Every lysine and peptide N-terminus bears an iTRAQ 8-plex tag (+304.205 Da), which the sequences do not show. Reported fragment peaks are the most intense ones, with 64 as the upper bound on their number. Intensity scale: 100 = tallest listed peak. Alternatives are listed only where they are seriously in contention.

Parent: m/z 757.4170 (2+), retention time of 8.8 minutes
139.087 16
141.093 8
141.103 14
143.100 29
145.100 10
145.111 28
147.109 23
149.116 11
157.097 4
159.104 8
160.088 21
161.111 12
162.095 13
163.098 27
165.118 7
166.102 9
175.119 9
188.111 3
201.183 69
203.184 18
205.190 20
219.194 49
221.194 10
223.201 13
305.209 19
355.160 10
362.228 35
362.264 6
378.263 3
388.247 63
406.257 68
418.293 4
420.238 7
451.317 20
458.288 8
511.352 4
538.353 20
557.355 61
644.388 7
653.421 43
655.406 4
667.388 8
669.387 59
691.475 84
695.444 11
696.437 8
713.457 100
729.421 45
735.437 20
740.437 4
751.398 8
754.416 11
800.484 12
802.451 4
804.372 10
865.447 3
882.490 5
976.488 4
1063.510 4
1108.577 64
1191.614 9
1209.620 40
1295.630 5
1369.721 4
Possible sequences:
1. TPEQSESK: 99%
Precursor error: -3.3 ppm
Matched intensity: 16%
Protein's organism: Acanthochromis polyacanthus
Measured neutral mass: 1512.819 Da
Marked peaks:
139.087 16 unassigned
141.093 8 unassigned
141.103 14 unassigned
143.100 29 unassigned
145.100 10 unassigned
145.111 28 unassigned
147.109 23 unassigned
149.116 11 unassigned
157.097 4 unassigned
159.104 8 unassigned
160.088 21 unassigned
161.111 12 unassigned
162.095 13 unassigned
163.098 27 unassigned
165.118 7 unassigned
166.102 9 unassigned
175.119 9 unassigned
188.111 3 unassigned
201.183 69 unassigned
203.184 18 unassigned
205.190 20 unassigned
219.194 49 unassigned
221.194 10 unassigned
223.201 13 unassigned
305.209 19 unassigned
355.160 10 unassigned
362.228 35 unassigned
362.264 6 unassigned
378.263 3 a1
388.247 63 unassigned
406.257 68 b1
418.293 4 unassigned
420.238 7 unassigned
451.317 20 y1
458.288 8 unassigned
511.352 4 unassigned
538.353 20 y2
557.355 61 unassigned
644.388 7 unassigned
653.421 43 unassigned
655.406 4 unassigned
667.388 8 y3
669.387 59 unassigned
691.475 84 unassigned
695.444 11 unassigned
696.437 8 unassigned
713.457 100 unassigned
729.421 45 unassigned
735.437 20 unassigned
740.437 4 unassigned
751.398 8 unassigned
754.416 11 y4
800.484 12 unassigned
802.451 4 unassigned
804.372 10 unassigned
865.447 3 y5-NH3
882.490 5 y5
976.488 4 b6
1063.510 4 b7
1108.577 64 y7
1191.614 9 unassigned
1209.620 40 unassigned
1295.630 5 unassigned
1369.721 4 unassigned

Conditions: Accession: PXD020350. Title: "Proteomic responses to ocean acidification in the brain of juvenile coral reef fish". The sample was sourced from Acanthochromis polyacanthus. Experimental condition: material: whole brain; time: juvenile, 5 weeks old; extract: protein, tryptic peptides, SCX fractionated; mixed channels: control and elevated CO2 (short-term, long-term, inter-generational) for sensitive and tolerant parental phenotypes. Protease used: trypsin. Mass spectrometer: Q Exactive HF.